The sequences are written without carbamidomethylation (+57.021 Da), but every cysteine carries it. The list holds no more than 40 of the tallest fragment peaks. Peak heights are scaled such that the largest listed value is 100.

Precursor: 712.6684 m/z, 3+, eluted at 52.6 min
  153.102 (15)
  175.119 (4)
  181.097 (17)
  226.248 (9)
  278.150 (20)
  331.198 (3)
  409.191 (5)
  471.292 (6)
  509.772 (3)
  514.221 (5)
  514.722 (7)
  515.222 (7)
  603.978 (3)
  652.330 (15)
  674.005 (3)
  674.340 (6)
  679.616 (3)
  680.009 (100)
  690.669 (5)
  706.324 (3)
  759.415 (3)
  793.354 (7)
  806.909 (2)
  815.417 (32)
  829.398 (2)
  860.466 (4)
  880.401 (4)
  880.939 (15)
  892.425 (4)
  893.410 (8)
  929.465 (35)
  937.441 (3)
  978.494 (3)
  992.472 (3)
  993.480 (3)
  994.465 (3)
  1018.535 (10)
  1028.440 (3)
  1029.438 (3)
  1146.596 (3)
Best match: T(ph)PPMPASEVQGTTCKPQVK [almost certain, 99%]
PTMs: phosphorylation on T1
Error: +1.9 ppm
Intensity explained: 73%
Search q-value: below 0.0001
Measured neutral mass: 2134.983 Da
Residues whose order the peaks leave open: P5-V9, G11-T12, C14-K15, P16-K19
Fragment assignments: 680.009 p-H3PO4(3+), 929.465 y17(2+), 815.417 y15(2+), 278.150 b3-H3PO4, 181.097 b2-H3PO4, 880.939 y16(2+), 652.330 y18(3+), 1018.535 y9, 793.354 b8-H3PO4, 471.292 y4, 409.191 b4-H3PO4, 892.425 b9-H3PO4, 860.466 y7, 1146.596 y10, 509.772 y9(2+), 759.415 y6, 806.909 y15-NH3(2+)

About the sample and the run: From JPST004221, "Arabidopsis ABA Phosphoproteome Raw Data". Sample organism: Arabidopsis thaliana. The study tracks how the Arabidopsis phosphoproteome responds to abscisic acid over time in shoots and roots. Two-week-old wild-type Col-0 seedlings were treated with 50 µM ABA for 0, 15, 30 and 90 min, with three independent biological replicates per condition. Conditions of this sample: strain: Col-0; genotype: wild type; material: shoot; treatment: abscisic acid (ABA); dose: 50 µM; time: 90 min; extract: phosphopeptide enrichment (HAMMOC). The digestion used trypsin. Spectra were acquired by HCD fragmentation; the instrument was Q Exactive.